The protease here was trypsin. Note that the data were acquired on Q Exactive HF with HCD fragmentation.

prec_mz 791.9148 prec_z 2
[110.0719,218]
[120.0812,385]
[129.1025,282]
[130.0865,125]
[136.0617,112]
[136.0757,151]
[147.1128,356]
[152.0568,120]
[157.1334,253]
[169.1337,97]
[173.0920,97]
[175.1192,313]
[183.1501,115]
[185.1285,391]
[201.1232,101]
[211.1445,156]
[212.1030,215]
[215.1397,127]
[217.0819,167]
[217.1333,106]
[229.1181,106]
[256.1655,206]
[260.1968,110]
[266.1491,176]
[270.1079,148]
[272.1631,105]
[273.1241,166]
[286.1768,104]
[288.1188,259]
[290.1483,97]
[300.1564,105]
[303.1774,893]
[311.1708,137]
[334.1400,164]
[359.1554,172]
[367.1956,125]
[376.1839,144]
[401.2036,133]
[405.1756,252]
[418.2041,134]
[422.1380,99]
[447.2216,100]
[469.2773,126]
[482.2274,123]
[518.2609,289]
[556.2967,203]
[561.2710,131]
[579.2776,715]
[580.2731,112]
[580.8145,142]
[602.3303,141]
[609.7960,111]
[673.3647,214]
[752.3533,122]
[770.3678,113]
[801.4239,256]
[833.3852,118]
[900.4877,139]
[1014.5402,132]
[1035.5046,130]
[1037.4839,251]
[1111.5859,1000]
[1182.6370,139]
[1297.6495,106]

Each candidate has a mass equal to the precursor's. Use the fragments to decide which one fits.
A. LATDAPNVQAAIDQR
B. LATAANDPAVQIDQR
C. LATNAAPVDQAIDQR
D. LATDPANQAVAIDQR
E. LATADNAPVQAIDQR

Chosen: A (LATDAPNVQAAIDQR). Match counts for b and y ions: 15 for A, 6 for B, 7 for C, 11 for D and 9 for E.

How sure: very strong
Peak assignments: y1 at 175.1192, y2 at 303.1774, y3 at 418.2041, y5 at 602.3303, y6 at 673.3647, y7 at 801.4239, y8 at 900.4877, y9 at 1014.5402, y10 at 1111.5859, y10^2 at 556.2967, y11 at 1182.6370, y12 at 1297.6495, b2 at 185.1285, b3 at 286.1768, b4 at 401.2036, b11-NH3 at 1035.5046, a2 at 157.1334, AAI internal at 256.1655, ATD-H2O internal at 270.1079, ATD internal at 288.1188, AID internal at 300.1564, PNV internal at 311.1708, ATDA internal at 359.1554